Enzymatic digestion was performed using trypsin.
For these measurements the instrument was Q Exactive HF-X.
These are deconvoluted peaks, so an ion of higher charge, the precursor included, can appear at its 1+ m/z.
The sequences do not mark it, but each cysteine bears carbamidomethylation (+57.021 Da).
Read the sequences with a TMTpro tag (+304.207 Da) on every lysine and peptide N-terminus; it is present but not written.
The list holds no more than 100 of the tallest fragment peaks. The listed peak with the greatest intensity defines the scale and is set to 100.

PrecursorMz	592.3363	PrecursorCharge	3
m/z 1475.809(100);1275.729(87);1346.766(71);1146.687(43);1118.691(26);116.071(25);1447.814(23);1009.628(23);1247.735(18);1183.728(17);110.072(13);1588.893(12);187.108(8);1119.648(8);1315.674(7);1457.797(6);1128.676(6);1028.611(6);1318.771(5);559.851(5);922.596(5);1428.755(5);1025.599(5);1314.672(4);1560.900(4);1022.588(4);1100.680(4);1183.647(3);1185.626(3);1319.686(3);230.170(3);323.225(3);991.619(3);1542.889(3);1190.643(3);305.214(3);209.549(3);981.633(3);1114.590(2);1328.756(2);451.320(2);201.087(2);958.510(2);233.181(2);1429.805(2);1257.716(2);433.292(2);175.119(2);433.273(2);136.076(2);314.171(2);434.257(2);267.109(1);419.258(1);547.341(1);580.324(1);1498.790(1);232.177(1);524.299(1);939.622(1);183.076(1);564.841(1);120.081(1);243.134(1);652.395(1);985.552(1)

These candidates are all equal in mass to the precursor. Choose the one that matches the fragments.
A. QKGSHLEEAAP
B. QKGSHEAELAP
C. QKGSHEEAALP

QKGSHEAELAP, option B. The b and y ion matches total 8 for A, 11 for B and 8 for C.

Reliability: 99%
Marked peaks: {"y(1)": 116.071, "y(2)": 187.108, "b(1)": 433.273, "b(2)++": 433.292, "b(3)": 922.596, "b(4)": 1009.628, "b(5)": 1146.687, "b(6)": 1275.729, "b(7)": 1346.766, "b(8)": 1475.809, "b(9)": 1588.893, "b(4)-H2O": 991.619, "b(5)-H2O": 1128.676, "b(5)-H2O++": 564.841, "b(6)-H2O": 1257.716, "b(7)-H2O": 1328.756, "b(8)-H2O": 1457.797, "a(4)": 981.633, "a(5)": 1118.691, "a(6)": 1247.735, "a(7)": 1318.771, "a(8)": 1447.814, "a(9)": 1560.900, "int EA-H2O": 183.076, "int EA": 201.087, "int EL": 243.134, "int HE": 267.109, "int AEL": 314.171, "imm. H": 110.072, "whole tag": 305.214}